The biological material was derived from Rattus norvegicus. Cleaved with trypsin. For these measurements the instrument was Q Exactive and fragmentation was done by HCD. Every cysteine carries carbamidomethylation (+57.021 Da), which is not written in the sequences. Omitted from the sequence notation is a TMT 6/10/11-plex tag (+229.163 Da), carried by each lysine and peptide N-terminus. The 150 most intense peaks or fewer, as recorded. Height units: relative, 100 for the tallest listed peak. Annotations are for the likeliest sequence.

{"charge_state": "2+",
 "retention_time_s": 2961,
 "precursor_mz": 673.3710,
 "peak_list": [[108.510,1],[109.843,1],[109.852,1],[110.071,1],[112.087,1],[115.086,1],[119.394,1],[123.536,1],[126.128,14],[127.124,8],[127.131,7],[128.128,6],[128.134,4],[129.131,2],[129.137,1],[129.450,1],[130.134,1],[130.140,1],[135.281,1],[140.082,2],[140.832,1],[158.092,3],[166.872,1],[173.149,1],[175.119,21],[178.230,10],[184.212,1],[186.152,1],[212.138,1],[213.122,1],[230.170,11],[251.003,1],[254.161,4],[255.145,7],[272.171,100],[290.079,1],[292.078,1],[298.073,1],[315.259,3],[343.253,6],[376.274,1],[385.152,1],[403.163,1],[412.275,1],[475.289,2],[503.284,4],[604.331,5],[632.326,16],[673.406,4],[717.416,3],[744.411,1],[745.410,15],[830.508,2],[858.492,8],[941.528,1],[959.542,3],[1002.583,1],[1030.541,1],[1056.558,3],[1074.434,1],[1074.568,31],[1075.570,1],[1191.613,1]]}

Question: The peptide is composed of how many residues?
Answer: 9 residues in total.

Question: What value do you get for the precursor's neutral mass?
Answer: 1344.727 Da, the result of (m/z minus 1.00728) times 2.

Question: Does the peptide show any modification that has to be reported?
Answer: None.

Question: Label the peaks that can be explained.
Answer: immonium R-NH3 (112.087), tag reporter (126.128), tag reporter (127.124), tag reporter (127.131), tag reporter (128.128), tag reporter (128.134), tag reporter (129.131), tag reporter (129.137), tag reporter (130.134), tag reporter (130.140), y1-NH3 (158.092), y1 (175.119), tag ion (230.170), y2-H2O (254.161), y2-NH3 (255.145), y2 (272.171), internal-CE (290.079), a1 (315.259), b1 (343.253), internal-CEL-H2O (385.152), internal-CEL (403.163), a2 (475.289), b2 (503.284), a3 (604.331), b3 (632.326), a4 (717.416), b4 (745.410), b5 (858.492), b6-H2O (941.528), b6 (959.542), b7-H2O (1056.558), b7 (1074.568), b7+i (1075.570)

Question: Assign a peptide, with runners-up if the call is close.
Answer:
* LCELLTDPR | 0.99

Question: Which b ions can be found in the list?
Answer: b1, b2, b3, b4, b5, b6 and b7.

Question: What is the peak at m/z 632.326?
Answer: m/z: 632.326 | Ion: b3 | Description: the first 3 residues (LCE), charge 1+